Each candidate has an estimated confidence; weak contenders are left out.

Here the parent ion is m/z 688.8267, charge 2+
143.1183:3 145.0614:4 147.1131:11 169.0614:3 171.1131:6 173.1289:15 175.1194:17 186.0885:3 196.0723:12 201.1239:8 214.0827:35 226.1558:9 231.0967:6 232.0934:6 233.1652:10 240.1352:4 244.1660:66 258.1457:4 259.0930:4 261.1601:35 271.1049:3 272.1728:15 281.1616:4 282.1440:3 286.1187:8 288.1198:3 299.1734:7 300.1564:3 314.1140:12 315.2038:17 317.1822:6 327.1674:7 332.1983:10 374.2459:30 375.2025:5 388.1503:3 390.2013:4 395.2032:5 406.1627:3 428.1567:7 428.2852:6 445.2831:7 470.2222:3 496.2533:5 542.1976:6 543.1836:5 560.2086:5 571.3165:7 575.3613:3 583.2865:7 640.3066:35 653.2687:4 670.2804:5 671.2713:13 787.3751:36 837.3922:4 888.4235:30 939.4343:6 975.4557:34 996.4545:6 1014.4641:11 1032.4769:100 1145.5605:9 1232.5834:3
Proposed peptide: GSSLGSTFGSTGYR
Assignment confidence: very high
Mods: none
Calculated mass: 1375.6368 Da
Precursor mass error: +1.5 ppm
Explained intensity: 50%
Bond coverage: 11 of 13
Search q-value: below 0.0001
Neutral mass: 1375.639 Da
Labelled peaks:
143.1183 3 int(LG-CO)
145.0614 4 b2
147.1131 11 ?
169.0614 3 ?
171.1131 6 int(LG)
173.1289 15 int(SL-CO)
175.1194 17 y1
186.0885 3 ?
196.0723 12 ?
201.1239 8 int(SL)
214.0827 35 b3-H2O
226.1558 9 ?
231.0967 6 ?
232.0934 6 b3
233.1652 10 ?
240.1352 4 int(SLG-H2O)
244.1660 66 ?
258.1457 4 int(SLG)
259.0930 4 ?
261.1601 35 ?
271.1049 3 ?
272.1728 15 ?
281.1616 4 ?
282.1440 3 ?
286.1187 8 ?
288.1198 3 ?
299.1734 7 ?
300.1564 3 ?
314.1140 12 ?
315.2038 17 ?
317.1822 6 ?
327.1674 7 b4-H2O
332.1983 10 ?
374.2459 30 ?
375.2025 5 ?
388.1503 3 ?
390.2013 4 ?
395.2032 5 y3
406.1627 3 ?
428.1567 7 ?
428.2852 6 ?
445.2831 7 ?
470.2222 3 ?
496.2533 5 y4
542.1976 6 ?
543.1836 5 ?
560.2086 5 ?
571.3165 7 ?
575.3613 3 ?
583.2865 7 y5
640.3066 35 y6
653.2687 4 ?
670.2804 5 ?
671.2713 13 ?
787.3751 36 y7
837.3922 4 ?
888.4235 30 y8
939.4343 6 ?
975.4557 34 y9
996.4545 6 ?
1014.4641 11 y10-H2O
1032.4769 100 y10
1145.5605 9 y11
1232.5834 3 y12

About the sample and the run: Origin (species): Bombyx mori. Proteins were cut into peptides with trypsin. Note that the data were acquired on Orbitrap Exploris 480 with HCD fragmentation.